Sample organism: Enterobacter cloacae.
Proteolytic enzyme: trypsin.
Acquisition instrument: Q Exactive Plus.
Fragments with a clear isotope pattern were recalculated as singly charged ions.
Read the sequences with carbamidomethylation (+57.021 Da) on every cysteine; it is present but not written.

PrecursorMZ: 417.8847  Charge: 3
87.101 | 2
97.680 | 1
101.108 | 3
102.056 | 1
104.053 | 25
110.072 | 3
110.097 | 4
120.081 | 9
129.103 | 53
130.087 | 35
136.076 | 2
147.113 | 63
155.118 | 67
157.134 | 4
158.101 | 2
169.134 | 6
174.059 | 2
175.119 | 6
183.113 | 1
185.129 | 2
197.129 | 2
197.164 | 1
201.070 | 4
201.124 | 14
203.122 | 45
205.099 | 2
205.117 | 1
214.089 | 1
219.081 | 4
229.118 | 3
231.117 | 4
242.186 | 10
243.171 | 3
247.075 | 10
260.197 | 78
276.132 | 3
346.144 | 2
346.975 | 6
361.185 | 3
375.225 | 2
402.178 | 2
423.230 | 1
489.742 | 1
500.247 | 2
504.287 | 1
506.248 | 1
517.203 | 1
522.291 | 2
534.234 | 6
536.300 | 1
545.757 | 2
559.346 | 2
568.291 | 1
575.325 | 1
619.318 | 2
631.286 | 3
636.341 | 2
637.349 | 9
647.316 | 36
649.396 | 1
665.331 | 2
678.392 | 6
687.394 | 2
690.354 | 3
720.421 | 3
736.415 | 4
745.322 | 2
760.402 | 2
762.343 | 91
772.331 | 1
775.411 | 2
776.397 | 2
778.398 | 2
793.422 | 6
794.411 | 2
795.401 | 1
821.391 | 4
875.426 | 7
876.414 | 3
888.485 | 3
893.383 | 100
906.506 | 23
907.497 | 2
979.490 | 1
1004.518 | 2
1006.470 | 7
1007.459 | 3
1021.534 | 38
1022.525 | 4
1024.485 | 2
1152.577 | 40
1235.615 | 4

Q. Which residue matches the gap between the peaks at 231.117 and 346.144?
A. With a residue mass of 115.027, aspartate (D) matches the gap of 115.027.

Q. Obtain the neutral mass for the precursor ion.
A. 1250.632 Da = 3 × (m/z − 1.00728).

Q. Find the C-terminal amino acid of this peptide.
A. Lysine, symbol K.

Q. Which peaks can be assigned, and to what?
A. 147.113 y1 +K | 260.197 y2 +L | 375.225 y3 +D | 522.291 y4 +F | 678.392 y5 +R | 793.422 y6 +D | 906.506 y7 +L | 1021.534 y8 +D | 1152.577 y9 +M | 231.117 b2 +VM | 346.144 b3 +D | 129.103 y1-H2O | 130.087 y1-NH3 | 242.186 y2-H2O | 243.171 y2-NH3 | 504.287 y4-H2O | 775.411 y6-H2O | 776.397 y6-NH3 | 203.122 a2 | 201.124 int(DL-CO) | 219.081 int(MD-CO) | 229.118 int(DL) | 247.075 int(MD) | 500.247 int(DLDR) | 534.234 int(DRFD) | 101.108 immonium K | 104.053 immonium M | 120.081 immonium F

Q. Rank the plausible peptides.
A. VMDLDRFDLK (confidence 0.99)

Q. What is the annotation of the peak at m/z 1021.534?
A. At m/z 1021.534: y8, corresponding to the last 8 residues (DLDRFDLK), charge 1+.

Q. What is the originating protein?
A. Catalase-peroxidase (katG, A0A7H8UBD6), residues 717 to 726.

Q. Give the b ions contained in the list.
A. b2 and b3.